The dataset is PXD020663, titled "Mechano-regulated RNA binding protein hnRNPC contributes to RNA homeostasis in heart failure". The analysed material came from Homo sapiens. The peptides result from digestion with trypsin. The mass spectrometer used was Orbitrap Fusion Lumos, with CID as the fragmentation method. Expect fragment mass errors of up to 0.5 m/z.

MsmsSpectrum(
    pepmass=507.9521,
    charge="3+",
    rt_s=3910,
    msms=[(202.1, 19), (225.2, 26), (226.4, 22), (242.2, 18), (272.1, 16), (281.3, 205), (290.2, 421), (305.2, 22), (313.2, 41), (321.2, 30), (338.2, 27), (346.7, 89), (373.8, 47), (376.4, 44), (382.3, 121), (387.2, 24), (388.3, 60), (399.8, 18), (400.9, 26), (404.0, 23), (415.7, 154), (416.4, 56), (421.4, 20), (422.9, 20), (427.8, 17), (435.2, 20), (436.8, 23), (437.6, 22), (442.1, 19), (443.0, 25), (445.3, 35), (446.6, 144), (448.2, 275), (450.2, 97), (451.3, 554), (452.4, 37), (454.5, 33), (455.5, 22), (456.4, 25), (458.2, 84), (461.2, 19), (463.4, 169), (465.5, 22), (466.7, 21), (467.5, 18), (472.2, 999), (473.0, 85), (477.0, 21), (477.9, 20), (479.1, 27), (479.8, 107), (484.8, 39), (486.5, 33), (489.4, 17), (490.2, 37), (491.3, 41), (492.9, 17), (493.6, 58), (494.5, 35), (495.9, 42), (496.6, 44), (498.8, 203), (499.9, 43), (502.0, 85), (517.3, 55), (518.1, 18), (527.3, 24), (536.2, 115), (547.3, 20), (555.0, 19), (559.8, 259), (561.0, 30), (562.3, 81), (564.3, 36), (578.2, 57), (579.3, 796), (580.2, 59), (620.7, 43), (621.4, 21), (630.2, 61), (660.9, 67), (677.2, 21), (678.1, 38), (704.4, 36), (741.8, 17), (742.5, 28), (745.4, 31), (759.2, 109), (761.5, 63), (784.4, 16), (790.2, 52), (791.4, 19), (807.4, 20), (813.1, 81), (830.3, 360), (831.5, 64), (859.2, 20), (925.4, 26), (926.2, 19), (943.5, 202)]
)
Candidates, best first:
- NSDSILEAIQK[TMTpro] - 99%
Chemical formula: C59[13C]7H113N15[15N]2O23
Precursor mass error: -1.7 ppm
Matched intensity: 62%
Bond coverage: 8 of 10
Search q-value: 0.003
From protein: NADH dehydrogenase [ubiquinone] flavoprotein 2, mitochondrial (NDUFV2, P19404)
Protein positions: 144-154
Protein's organism: Homo sapiens
Order not fixed by the main ion series: D3-S4
Peak labels:
b9++	472.2
y2	579.3
y1	451.3
y2++	290.2
b8	830.3
y7++	559.8
b9	943.5
b9-H2O++	463.4
b8++	415.7
y5++	446.6
y4++	382.3
b10++	536.2
b7	759.2
y3++	346.7
p-H2O+++	502.0
y2-NH3	562.3
y9++	660.9
b8 iso1	831.5
b6	630.2
y2 iso1	580.2
y1 iso1	452.4
y10++	704.4
y4-H2O	745.4
b9-H2O	925.4
b4	404.0